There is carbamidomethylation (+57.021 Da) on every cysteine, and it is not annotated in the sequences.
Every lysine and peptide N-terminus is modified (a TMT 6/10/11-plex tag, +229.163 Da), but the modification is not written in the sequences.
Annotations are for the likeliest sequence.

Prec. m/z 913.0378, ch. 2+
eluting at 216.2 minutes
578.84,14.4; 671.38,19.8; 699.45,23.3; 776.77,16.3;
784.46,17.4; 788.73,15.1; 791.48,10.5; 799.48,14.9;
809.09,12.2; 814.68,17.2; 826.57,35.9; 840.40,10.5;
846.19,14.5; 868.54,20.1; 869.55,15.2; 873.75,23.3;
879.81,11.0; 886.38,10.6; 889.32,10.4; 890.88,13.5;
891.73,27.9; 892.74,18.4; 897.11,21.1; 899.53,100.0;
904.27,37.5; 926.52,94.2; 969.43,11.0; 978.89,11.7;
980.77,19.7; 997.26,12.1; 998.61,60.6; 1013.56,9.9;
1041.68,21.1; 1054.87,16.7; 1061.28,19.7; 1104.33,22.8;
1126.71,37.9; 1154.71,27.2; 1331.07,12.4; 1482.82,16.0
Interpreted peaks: [(699.45, "y6+"), (869.55, "y8+"), (926.52, "y9+"), (1041.68, "y10+"), (1154.71, "y11+"), (1482.82, "y14+"), (671.38, "b4+"), (784.46, "b5+"), (899.53, "b6+"), (1013.56, "b8+"), (1126.71, "b9+"), (904.27, "precursor-H2O++")]
Proposed sequence: LTNILDGGLPNTVLR
P(correct): 0.99
Mods: only the fixed ones
Formula: C78[13C]4H142N21[15N]O24
Precursor error: -3.4 ppm
Explained intensity: 45%
Bonds covered: 7 of 14
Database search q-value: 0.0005
Protein's organism: Rattus norvegicus
Precursor neutral mass: 1824.061 Da
Residues whose order the peaks leave open: T2-I4, P10-R15

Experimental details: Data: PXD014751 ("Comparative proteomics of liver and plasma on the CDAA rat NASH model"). The sample was taken from Rattus norvegicus. Conditions of this sample: strain: Han Wistar (RjHan:WI); time: 12 weeks on diet; diet: CDAA and CSAA animals mixed in one TMT plex. Peptides were produced with trypsin as the protease. Peptides were fragmented with CID and the spectra were recorded on Orbitrap Fusion Lumos. Fragment tolerance: 0.5 m/z.